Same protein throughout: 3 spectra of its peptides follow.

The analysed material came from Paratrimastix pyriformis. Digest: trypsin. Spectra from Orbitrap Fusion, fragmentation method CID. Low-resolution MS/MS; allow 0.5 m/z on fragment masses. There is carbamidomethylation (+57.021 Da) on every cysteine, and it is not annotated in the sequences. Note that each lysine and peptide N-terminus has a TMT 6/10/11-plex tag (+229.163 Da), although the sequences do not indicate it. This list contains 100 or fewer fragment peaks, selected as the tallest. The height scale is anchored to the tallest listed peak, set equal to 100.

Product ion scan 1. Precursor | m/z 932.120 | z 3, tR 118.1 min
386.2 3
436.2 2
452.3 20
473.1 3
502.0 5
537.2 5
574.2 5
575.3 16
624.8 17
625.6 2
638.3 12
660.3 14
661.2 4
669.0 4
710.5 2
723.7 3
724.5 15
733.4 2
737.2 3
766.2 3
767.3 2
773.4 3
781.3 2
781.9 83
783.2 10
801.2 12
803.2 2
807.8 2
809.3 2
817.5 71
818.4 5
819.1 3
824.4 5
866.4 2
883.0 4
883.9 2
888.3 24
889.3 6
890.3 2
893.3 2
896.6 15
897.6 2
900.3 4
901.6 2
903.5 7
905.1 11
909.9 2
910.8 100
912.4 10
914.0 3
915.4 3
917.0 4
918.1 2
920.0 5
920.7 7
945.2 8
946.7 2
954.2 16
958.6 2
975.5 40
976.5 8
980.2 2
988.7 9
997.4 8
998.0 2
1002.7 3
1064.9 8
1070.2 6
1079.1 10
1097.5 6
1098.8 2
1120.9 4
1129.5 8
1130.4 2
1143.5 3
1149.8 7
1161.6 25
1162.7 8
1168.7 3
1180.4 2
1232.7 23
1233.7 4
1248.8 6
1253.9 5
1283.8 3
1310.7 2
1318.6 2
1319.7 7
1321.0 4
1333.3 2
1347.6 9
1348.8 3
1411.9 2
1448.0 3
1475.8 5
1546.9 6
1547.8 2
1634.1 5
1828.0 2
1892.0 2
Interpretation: RPGFTDVFVAQDAWSSYTTM[Oxidation]NR 99%
Matched peaks: y3 +M[Oxidation]NR = 436.2, y4 +T = 537.2, y5 +T = 638.3, y6 +Y = 801.2, y7 +S = 888.3, y8 +S = 975.5, y9 +W = 1161.6, y10 +A = 1232.7, y11 +D = 1347.6, y12 +Q = 1475.8, y13 +A = 1546.9, y15^2 +FV = 896.6, y16 +V = 1892.0, b1 +R = 386.2, b6 = 903.5, b6^2 = 452.3, b7 +V = 1002.7, b7^2 = 502.0, b8 +F = 1149.8, b8^2 = 575.3, b9 +V = 1248.8, b9^2 = 624.8, b10 +A = 1319.7, b10^2 = 660.3, b11 +Q = 1448.0, b11^2 = 724.5, b12^2 +D = 781.9, b13 +A = 1634.1, b13^2 = 817.5, b14^2 +W = 910.8, b15^2 +S = 954.2, b16^2 +S = 997.4, b17^2 +Y = 1079.1, b18^2 +T = 1129.5, b21^2 +TM[Oxidation]N = 1310.7, y9-H2O = 1143.5, b16-H2O^2 = 988.7, y7 isotope = 889.3, y8 isotope = 976.5, y9 isotope = 1162.7, y10 isotope = 1233.7, y11 isotope = 1348.8, y13 isotope = 1547.8

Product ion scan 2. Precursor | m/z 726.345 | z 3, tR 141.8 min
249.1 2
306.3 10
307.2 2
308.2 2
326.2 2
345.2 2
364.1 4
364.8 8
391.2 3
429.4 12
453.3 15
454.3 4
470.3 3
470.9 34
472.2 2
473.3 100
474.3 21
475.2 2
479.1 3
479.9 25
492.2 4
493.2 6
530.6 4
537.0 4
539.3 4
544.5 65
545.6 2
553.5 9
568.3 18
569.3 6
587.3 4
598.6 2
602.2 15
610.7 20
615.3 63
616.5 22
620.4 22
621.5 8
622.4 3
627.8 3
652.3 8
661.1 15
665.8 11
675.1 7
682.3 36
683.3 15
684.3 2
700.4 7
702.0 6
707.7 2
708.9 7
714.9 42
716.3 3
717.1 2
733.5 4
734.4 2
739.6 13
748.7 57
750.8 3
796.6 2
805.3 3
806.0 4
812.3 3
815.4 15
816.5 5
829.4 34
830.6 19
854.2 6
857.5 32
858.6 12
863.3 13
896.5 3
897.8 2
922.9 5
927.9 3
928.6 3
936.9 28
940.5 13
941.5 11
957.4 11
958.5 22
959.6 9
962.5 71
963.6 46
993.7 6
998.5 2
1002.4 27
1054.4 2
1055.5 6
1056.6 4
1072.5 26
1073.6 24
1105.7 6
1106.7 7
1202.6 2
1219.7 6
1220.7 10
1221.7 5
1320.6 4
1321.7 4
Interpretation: DQAAIETFDQFNDFMR 99%
Matched peaks: y2 +MR = 306.3, y3 +F = 453.3, y4 +D = 568.3, y5 +N = 682.3, y6 +F = 829.4, y7 +Q = 957.4, y8 +D = 1072.5, y8^2 = 537.0, y9 +F = 1219.7, y10 +T = 1320.6, y10^2 = 661.1, b1 +D = 345.2, b2 +Q = 473.3, b4 +AA = 615.3, b5^2 +I = 364.8, b6 +E = 857.5, b6^2 = 429.4, b7 +T = 958.5, b8 +F = 1105.7, b8^2 = 553.5, b9 +D = 1220.7, b11^2 +QF = 748.7, b13^2 +ND = 863.3, b14^2 +F = 936.9, b15^2 +M = 1002.4, y8-H2O = 1054.4, y8-NH3 = 1055.5, b10-H2O^2 = 665.8, b11-H2O^2 = 739.6, b8-H2O^2 or b3 = 544.5, b9^2 or y9^2 = 610.7, y7-NH3 or b7-H2O = 940.5, y3 isotope = 454.3, b2 isotope = 474.3, y4 isotope = 569.3, b4 isotope = 616.5, y5 isotope = 683.3, y6 isotope = 830.6, b6 isotope = 858.6, b7 isotope = 959.6, y8-NH3 isotope = 1056.6, b9 isotope = 1221.7, y10 isotope = 1321.7

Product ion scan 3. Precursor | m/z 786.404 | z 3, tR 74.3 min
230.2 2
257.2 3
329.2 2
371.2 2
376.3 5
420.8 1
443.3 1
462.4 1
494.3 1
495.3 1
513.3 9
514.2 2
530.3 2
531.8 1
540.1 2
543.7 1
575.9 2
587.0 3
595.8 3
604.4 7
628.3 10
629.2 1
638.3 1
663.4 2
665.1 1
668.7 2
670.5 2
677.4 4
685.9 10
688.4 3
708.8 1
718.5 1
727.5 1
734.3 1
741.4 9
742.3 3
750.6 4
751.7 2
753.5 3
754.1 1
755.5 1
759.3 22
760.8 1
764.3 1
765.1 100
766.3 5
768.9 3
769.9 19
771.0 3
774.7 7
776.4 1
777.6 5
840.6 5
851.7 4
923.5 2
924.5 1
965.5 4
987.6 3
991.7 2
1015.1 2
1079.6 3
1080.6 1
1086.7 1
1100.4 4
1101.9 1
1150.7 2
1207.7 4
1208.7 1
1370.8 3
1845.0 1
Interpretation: VNSGTYNNQYM[Oxidation]VIDHK 99%
Matched peaks: y1 +K = 376.3, y2 +H = 513.3, y2^2 = 257.2, y3 +D = 628.3, y4 +I = 741.4, y5 +V = 840.6, y6 +M[Oxidation] = 987.6, b5 = 688.4, b6 +Y = 851.7, b7 +N = 965.5, b8 +N = 1079.6, b8^2 = 540.1, b9 +Q = 1207.7, b10 +Y = 1370.8, b10^2 = 685.9, b11^2 +M[Oxidation] = 759.3, b15^2 = 991.7, b11-H2O^2 = 750.6, y2 isotope = 514.2, y3 isotope = 629.2, y4 isotope = 742.3, b8 isotope = 1080.6, b9 isotope = 1208.7

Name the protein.
Phospholipase B-like (PAPYR_2975, A0ABQ8UNI6).

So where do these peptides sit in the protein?
RPGFTDVFVAQDAWSSYTTMNR (224-245), VNSGTYNNQYMVIDHK (336-351), DQAAIETFDQFNDFMR (431-446).

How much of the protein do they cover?
Together they cover 54 out of 619 residues (9%).